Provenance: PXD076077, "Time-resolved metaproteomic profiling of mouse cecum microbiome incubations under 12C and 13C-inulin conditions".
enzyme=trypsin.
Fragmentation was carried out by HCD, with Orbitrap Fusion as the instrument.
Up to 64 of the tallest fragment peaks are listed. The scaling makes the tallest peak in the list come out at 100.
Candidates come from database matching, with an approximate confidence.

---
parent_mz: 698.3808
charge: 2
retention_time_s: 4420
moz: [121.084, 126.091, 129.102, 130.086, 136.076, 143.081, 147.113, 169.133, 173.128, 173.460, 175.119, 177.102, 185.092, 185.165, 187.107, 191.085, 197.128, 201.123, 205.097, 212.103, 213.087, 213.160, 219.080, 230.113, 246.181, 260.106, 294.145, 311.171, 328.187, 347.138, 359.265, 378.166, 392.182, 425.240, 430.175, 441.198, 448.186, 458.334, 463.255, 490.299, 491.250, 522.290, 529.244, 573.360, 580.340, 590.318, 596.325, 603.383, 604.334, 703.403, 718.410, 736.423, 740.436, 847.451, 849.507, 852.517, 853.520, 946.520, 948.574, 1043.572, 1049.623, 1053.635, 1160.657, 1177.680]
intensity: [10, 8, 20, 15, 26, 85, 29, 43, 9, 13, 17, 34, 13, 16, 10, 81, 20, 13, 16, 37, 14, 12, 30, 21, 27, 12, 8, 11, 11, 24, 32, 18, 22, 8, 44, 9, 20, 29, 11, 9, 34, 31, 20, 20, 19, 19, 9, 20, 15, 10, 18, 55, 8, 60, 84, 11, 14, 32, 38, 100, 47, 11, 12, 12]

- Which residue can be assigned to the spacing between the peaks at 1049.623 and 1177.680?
  Difference 128.057, in line with glutamine (Q) (residue mass 128.059).

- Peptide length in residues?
  Its length is 12 residues.

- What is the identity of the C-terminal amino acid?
  K = lysine.

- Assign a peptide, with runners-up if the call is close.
  SMQTVIYDVLVK 99%

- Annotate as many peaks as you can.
  * 147.11 = y1
* 246.18 = y2
* 359.27 = y3
* 458.33 = y4
* 573.36 = y5
* 736.42 = y6
* 849.51 = y7
* 948.57 = y8
* 1049.62 = y9
* 1177.68 = y10
* 219.08 = b2
* 347.14 = b3
* 448.19 = b4
* 129.10 = y1-H2O
* 130.09 = y1-NH3
* 718.41 = y6-H2O
* 1160.66 = y10-NH3
* 580.34 = y10-H2O++
* 430.18 = b4-H2O
* 529.24 = b5-H2O
* 191.09 = a2
* 173.13 = TV-CO internal
* 185.17 = VI-CO internal
* 201.12 = TV internal
* 212.10 = QT-H2O internal
* 213.16 = VI internal
* 230.11 = QT internal
* 260.11 = MQ internal
* 328.19 = DVL internal
* 378.17 = YDV internal
* 392.18 = IYD internal
* 491.25 = VIYD internal
* 136.08 = immonium Y